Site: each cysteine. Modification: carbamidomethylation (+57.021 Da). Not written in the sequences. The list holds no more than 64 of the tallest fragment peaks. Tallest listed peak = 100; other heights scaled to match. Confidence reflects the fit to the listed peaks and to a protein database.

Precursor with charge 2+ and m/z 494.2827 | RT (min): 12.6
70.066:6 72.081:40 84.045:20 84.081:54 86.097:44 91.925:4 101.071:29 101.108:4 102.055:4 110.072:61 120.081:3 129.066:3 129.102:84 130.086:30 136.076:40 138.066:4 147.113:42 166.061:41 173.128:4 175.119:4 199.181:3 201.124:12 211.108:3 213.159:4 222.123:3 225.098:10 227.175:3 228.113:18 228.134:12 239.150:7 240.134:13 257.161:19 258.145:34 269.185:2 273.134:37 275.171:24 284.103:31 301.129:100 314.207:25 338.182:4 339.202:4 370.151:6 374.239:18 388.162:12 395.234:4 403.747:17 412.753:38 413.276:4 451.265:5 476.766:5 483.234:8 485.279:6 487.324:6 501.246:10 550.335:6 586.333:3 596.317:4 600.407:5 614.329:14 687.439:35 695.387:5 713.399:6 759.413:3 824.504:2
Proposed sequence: YHSLIVQK [90%]
Theoretical neutral mass: 986.5549 Da | Bonds covered: 7 of 7 | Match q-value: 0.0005 | Protein match: Glutamine amidotransferase of anthranilate synthase (Cthe_0874, A3DDS9) | Measured neutral mass: 986.551 Da
Peak annotations: [(147.113, "y1"), (275.171, "y2"), (374.239, "y3"), (487.324, "y4"), (600.407, "y5"), (687.439, "y6"), (824.504, "y7"), (412.753, "y7(2+)"), (301.129, "b2"), (388.162, "b3"), (501.246, "b4"), (614.329, "b5"), (713.399, "b6"), (129.102, "y1-H2O"), (130.086, "y1-NH3"), (257.161, "y2-H2O"), (258.145, "y2-NH3"), (403.747, "y7-H2O(2+)"), (370.151, "b3-H2O"), (483.234, "b4-H2O"), (596.317, "b5-H2O"), (695.387, "b6-H2O"), (273.134, "a2"), (586.333, "a5"), (485.279, "precursor-H2O(2+)"), (173.128, "SL-CO internal"), (199.181, "LI-CO internal"), (201.124, "SL internal"), (213.159, "IV internal"), (225.098, "HS internal"), (227.175, "LI internal"), (228.134, "VQ internal"), (314.207, "SLI internal"), (338.182, "HSL internal"), (413.276, "SLIV internal"), (451.265, "HSLI internal"), (72.081, "immonium V"), (84.045, "immonium Q-NH3"), (84.081, "immonium K-NH3"), (86.097, "immonium L/I"), (101.071, "immonium Q"), (101.108, "immonium K"), (110.072, "immonium H"), (136.076, "immonium Y")]

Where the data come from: Conditions of this sample: organism: SEM1b microbial consortium (Ruminiclostridium thermocellum, Coprothermobacter proteolyticus, Methanothermobacter thermautotrophicus and others); material: cells from culture; medium: spruce cellulose medium; time: 13 h. Cleaved with trypsin. MS instrument: Q Exactive | fragmentation: HCD.